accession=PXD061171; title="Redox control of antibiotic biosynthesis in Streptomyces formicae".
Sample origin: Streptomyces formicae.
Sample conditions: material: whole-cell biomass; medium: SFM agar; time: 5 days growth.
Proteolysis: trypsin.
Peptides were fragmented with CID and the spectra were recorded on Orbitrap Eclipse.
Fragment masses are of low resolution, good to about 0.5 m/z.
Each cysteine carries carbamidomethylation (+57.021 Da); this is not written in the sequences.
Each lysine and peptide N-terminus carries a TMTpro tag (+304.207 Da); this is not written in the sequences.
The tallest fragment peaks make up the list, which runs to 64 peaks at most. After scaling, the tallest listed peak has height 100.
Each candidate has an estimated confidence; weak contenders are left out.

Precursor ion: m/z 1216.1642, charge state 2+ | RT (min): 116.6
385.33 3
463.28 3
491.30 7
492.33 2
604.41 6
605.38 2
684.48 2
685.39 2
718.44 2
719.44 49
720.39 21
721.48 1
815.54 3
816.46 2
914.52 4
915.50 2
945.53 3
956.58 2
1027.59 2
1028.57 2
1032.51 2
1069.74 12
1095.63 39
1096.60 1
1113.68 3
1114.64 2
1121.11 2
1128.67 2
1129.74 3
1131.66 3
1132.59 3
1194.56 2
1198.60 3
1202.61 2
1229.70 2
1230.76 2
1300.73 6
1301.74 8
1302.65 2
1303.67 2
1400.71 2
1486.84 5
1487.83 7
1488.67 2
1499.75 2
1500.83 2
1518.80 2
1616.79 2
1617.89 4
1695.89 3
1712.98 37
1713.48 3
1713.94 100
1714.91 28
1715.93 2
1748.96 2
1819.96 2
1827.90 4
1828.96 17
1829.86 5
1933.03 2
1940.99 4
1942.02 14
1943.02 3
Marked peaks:
mz,ion
385.33,y3
463.28,a1
491.30,b1
492.33,b1 isotope
604.41,b2
605.38,b2 isotope
719.44,b3
720.39,b3 isotope
815.54,y7
914.52,y8
915.50,y8 isotope
945.53,b5
1032.51,b6
1113.68,b7-H2O
1114.64,b7-H2O isotope
1131.66,b7
1202.61,b8
1300.73,y12
1303.67,b9
1486.84,y14
1500.83,b11-NH3
1616.79,b12
1695.89,y16-NH3
1712.98,y16
1827.90,y17
1940.99,y18
Putative IDs:
* WIDPESVATTIVMALDLPR (high)
PTMs: only the fixed ones | Formula: C104[13C]7H180N24[15N]2O32S | Mass error: -0.6 ppm | Matched intensity: 39% | Backbone bonds with an ion: 11 of 18 | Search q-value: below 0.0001 | Protein match: L-fuco-beta-pyranose dehydrogenase (KY5_5650, A0A291QGI6) | Measured neutral mass: 2430.314 Da | Residues whose order the peaks leave open: P4-E5, T10-I11, M13-D16, L17-R19